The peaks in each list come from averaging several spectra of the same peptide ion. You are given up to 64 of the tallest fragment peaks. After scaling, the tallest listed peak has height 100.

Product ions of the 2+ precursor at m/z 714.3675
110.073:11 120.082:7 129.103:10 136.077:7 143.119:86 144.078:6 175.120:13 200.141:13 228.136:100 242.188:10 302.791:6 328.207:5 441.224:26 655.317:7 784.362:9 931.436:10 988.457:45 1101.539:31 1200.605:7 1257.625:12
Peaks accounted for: imm H = 110.073 | imm F = 120.082 | a1 = 143.119 | y1 = 175.120 | a2 = 200.141 | b2 = 228.136 | y3 = 441.224 | y5 = 655.317 | y6 = 784.362 | y7 = 931.436 | y8 = 988.457 | y9 = 1101.539 | y10 = 1200.605 | y11 = 1257.625
Sequence: [Carbamidomethyl]-LGVLGFEVDHER, 99%
Molecular formula: C63H98N18O20
Explained intensity: 89%
Bond coverage: 9 of 11
From protein: Acetate kinase (ackA, P0A6A3)
Location: 349-360

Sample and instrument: Source species: Escherichia coli. Fragmentation technique: HCD.